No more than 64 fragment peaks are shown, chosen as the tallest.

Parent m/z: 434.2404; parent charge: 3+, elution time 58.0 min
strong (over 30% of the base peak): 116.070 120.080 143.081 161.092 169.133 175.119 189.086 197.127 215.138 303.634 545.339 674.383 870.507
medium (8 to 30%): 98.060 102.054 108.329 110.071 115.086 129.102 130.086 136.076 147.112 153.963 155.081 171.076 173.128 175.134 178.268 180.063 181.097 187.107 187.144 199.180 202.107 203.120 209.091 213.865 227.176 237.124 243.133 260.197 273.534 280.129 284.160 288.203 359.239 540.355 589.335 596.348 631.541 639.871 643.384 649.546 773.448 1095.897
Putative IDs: {"STLEPVEK[Carboxymethyl]ALR": "75%"}
Measured neutral mass: 1299.699 Da
Ions assigned: 175.119 y1; 288.203 y2; 359.239 y3; 545.339 y4; 674.383 y5; 773.448 y6; 870.507 y7; 189.086 b2; 171.076 b2-H2O; 284.160 b3-H2O; 161.092 a2; 102.054 immonium E

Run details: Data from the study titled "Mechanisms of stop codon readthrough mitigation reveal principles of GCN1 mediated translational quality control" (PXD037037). Species in the dataset: Caenorhabditis elegans and Homo sapiens. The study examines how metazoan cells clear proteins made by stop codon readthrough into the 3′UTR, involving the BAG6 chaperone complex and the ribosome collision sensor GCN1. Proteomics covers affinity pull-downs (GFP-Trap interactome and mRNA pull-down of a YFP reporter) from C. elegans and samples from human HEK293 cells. Proteins were proteolysed with trypsin. The measurements used Q Exactive HF as the mass spectrometer and HCD for fragmentation.